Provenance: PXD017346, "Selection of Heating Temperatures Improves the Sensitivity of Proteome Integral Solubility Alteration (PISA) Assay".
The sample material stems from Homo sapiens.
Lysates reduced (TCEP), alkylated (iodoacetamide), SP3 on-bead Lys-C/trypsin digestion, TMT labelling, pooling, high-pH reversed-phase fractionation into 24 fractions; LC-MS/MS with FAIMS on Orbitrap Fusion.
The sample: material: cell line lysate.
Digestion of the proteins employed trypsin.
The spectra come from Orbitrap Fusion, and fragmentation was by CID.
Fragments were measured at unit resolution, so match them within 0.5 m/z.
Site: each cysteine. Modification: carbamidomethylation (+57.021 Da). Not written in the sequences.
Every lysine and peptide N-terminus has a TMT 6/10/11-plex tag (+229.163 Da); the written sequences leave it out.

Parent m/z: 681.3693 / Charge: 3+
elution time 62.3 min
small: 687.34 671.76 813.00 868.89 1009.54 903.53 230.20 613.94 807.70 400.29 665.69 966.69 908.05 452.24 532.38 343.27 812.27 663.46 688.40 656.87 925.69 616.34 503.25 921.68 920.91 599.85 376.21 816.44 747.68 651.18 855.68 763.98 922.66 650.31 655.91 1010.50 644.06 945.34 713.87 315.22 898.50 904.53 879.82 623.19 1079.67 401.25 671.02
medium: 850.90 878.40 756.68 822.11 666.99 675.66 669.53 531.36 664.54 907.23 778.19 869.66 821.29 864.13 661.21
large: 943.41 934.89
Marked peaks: -
Potential peptides: not identified
Neutral mass: 2041.086 Da